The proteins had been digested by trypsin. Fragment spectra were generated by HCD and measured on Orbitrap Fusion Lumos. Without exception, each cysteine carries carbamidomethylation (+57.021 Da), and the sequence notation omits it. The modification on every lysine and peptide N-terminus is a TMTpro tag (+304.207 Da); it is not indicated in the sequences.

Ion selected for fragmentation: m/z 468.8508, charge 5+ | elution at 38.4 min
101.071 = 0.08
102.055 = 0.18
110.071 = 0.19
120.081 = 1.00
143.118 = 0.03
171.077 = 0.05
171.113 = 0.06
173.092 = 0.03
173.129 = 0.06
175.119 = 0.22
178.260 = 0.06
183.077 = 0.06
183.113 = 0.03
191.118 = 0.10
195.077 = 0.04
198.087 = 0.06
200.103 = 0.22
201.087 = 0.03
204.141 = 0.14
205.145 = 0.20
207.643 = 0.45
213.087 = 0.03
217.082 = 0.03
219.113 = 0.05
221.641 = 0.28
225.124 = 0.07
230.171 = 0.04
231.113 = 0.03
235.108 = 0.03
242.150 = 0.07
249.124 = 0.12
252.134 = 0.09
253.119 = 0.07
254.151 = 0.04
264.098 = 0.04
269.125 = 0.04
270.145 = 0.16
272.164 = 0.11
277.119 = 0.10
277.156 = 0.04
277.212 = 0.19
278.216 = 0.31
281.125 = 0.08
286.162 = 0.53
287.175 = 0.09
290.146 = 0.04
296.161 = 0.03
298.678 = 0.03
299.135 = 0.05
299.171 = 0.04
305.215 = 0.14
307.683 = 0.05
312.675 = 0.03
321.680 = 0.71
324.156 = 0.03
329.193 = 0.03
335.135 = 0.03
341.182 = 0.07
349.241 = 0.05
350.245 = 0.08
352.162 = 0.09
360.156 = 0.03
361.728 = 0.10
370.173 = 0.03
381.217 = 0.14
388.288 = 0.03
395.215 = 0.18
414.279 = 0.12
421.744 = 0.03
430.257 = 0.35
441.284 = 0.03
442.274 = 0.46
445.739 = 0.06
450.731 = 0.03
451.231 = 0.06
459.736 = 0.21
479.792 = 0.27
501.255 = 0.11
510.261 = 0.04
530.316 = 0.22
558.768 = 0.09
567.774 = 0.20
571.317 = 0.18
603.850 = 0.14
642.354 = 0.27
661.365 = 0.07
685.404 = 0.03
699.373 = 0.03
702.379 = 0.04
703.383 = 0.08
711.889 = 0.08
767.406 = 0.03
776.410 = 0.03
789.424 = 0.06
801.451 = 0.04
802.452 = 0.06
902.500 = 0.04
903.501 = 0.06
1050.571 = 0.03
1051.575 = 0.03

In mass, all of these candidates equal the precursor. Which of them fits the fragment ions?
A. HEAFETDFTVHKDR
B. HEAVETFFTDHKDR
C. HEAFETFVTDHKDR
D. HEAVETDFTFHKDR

A = HEAFETDFTVHKDR. b and y ions matched to peaks: 22 for A, 11 for B, 18 for C and 11 for D.

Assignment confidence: 0.99
Matched peaks: 102.06 immonium E, 110.07 immonium H, 120.08 immonium F, 173.09 int EA-CO, 175.12 y1, 183.08 int EA-H2O, 191.12 int AF-CO, 201.09 int EA, 217.08 int TD, 219.11 int AF, 221.64 b1++, 231.11 int FT-H2O, 249.12 int FT, 277.12 int FE, 277.16 b2-H2O++, 286.16 b2++, 287.18 y4+++, 290.15 y2, 305.22 tag ion, 312.68 b3-H2O++, 321.68 b3++, 361.73 y3++, 395.22 b4++, 414.28 a1, 421.74 y4-NH3++, 430.26 y4++, 442.27 b1, 450.73 b5-H2O++, 459.74 b5++, 479.79 y5++, 501.26 b6-H2O++, 510.26 b6++, 530.32 y6++, 558.77 b7-H2O++, 567.77 b7++, 571.32 b2, 603.85 y7++, 642.35 b3, 661.37 y8++, 711.89 y9++, 767.41 y10-H2O++, 776.41 y10++, 789.42 b4